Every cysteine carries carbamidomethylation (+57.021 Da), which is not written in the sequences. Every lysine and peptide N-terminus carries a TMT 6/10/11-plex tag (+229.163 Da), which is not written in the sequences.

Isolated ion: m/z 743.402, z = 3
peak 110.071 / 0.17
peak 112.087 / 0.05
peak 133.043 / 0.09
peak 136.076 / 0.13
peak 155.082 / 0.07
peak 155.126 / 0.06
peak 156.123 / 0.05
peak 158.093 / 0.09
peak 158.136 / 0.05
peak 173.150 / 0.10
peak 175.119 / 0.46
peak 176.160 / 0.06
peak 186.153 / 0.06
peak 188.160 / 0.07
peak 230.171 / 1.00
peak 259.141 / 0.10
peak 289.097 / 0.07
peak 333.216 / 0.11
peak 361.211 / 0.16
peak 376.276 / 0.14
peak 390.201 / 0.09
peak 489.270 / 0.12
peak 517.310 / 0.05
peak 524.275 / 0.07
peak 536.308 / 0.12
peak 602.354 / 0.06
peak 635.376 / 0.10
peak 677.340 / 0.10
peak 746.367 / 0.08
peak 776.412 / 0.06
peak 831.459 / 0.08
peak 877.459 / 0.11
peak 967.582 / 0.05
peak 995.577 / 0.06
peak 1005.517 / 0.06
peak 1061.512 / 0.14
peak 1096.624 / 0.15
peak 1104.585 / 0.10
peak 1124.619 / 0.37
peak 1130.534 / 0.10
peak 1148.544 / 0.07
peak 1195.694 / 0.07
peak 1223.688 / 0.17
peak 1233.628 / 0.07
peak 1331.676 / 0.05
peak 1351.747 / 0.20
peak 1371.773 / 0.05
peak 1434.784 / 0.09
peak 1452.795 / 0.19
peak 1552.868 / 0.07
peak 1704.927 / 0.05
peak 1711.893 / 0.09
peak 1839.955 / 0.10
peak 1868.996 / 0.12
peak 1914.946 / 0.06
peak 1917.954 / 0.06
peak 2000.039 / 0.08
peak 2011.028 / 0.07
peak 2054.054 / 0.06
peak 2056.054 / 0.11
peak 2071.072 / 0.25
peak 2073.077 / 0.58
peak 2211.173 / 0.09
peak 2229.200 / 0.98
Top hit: MYNKEVQTVCAGLTR
Assignment confidence: 0.99
Modifications: only the fixed ones
Calculated mass: 2227.1859 Da
Share of listed intensity explained: 51%
Bonds covered: 11 of 14
Protein match: Lysine-specific demethylase 9 (RSBN1, Q5VWQ0)
Measured neutral mass: 2227.184 Da
Fragment matches: 230.171 (whole tag); 175.119 (y1); 1124.619 (b5); 1351.747 (b7); 1452.795 (b8); 1223.688 (b6); 361.211 (b1); 1096.624 (a5); 136.076 (immonium Y); 333.216 (a1); 877.459 (y8); 1104.585 (y10); 1839.955 (b12); 677.340 (y6); 635.376 (internal YNK); 259.141 (y2-NH3); 1434.784 (b8-H2O); 158.093 (y1-NH3); 133.043 (immonium C(cam)); 1711.893 (b10); 1195.694 (a6); 289.097 (internal CAG); 1233.628 (y11); 524.275 (b2); 1005.517 (y9); 995.577 (b4); 776.412 (y7); 112.087 (immonium R-NH3); 1704.927 (y13); 967.582 (a4); 517.310 (y5)

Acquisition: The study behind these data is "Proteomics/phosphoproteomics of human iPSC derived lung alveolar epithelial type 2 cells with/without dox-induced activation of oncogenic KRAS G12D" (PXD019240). Material from Homo sapiens was analysed. The sample: strain: iPSC line with NKX2-1 GFP and SFTPC tdTomato reporters; material: iPSC-derived alveolar epithelial type 2 cells; genotype: doxycycline-inducible KRAS G12D in AAVS1; extract: whole proteome; tmt mix: doxycycline vs vehicle. Proteins were proteolysed with trypsin. The instrument in this experiment was Q Exactive HF-X. The software merged each recognised isotope cluster into one peak at charge 1.